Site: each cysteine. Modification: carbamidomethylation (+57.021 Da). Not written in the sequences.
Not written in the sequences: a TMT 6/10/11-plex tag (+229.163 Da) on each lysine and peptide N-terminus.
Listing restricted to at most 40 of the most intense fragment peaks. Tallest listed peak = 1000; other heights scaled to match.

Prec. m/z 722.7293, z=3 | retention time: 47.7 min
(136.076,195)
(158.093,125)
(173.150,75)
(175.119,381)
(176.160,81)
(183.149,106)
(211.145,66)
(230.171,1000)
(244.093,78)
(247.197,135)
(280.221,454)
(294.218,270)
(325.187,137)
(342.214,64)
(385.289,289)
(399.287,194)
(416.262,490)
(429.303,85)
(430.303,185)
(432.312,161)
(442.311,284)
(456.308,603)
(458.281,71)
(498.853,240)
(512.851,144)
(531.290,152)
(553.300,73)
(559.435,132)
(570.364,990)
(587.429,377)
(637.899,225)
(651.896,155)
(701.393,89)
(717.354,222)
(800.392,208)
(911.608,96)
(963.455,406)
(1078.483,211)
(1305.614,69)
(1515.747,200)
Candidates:
1. KPLNIDYM(ox)GEDQLR: 99%
Modified residues: oxidation on M8 | Molecular formula: C89[13C]8H158N22[15N]2O29S | Bond coverage: 10 of 13 | Species: Mus musculus | Residues the ladder does not order: P2-L3, G9-E10, Q12-L13
Identified fragments:
(136.076,195) = Imm-Y
(158.093,125) = y1-NH3
(173.150,75) = n/a
(175.119,381) = y1
(176.160,81) = n/a
(183.149,106) = int(PL-CO)
(211.145,66) = int(PL)
(230.171,1000) = cleaved tag
(244.093,78) = int(DQ)
(247.197,135) = n/a
(280.221,454) = n/a
(294.218,270) = b1²⁺
(325.187,137) = int(PLN)
(342.214,64) = n/a
(385.289,289) = n/a
(399.287,194) = b3²⁺
(416.262,490) = y3
(429.303,85) = n/a
(430.303,185) = n/a
(432.312,161) = n/a
(442.311,284) = n/a
(456.308,603) = b4²⁺
(458.281,71) = n/a
(498.853,240) = n/a
(512.851,144) = b5²⁺
(531.290,152) = y4
(553.300,73) = int(PLNID)
(559.435,132) = a1
(570.364,990) = b6²⁺
(587.429,377) = b1
(637.899,225) = n/a
(651.896,155) = b7²⁺
(701.393,89) = p-CH4SO³⁺
(717.354,222) = y6
(800.392,208) = y7-CH4SO
(911.608,96) = b4
(963.455,406) = y8-CH4SO
(1078.483,211) = y9-CH4SO
(1305.614,69) = y11-CH4SO
(1515.747,200) = y13-CH4SO

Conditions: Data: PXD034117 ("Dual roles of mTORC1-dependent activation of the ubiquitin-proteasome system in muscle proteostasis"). Sampled organism(s): Mus musculus. Conditions of this sample: material: skeletal muscle. The proteins underwent trypsin digestion. Spectrometer: Q Exactive HF.